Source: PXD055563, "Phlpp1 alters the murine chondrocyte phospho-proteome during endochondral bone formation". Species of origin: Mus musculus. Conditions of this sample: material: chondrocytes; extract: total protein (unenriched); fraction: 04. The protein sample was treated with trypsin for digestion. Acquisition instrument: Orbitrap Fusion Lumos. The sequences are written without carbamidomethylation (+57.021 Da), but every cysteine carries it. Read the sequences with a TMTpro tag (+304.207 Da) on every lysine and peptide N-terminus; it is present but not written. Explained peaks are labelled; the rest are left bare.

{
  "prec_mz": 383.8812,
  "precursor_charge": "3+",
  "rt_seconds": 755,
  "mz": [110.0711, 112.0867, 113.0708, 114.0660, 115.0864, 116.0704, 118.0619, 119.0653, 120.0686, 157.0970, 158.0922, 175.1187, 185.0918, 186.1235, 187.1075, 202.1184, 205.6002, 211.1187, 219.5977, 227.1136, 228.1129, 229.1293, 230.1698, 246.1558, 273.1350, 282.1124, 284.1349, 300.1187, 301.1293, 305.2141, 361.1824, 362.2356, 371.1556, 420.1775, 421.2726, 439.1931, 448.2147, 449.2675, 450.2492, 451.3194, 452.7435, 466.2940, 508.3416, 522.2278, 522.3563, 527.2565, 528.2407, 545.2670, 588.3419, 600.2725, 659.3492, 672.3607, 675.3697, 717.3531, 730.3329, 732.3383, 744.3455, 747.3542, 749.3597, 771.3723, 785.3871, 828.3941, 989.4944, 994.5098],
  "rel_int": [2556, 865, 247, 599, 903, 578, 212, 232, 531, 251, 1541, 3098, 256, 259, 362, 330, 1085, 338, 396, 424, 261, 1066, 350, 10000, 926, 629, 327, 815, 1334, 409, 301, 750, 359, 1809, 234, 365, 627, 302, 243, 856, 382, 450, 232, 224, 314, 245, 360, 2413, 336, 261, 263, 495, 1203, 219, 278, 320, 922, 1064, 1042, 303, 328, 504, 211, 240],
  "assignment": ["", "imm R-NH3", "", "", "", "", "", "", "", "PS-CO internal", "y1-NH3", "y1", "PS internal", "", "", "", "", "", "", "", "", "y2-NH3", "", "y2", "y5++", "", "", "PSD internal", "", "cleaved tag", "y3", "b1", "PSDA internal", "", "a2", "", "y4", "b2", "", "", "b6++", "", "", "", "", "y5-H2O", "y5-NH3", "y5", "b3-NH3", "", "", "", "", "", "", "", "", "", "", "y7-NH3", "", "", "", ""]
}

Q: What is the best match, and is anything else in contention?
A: GSRPSDAR, probability 0.99

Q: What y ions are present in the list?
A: y1, y2, y3, y4 and y5.

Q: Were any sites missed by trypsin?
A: None were missed.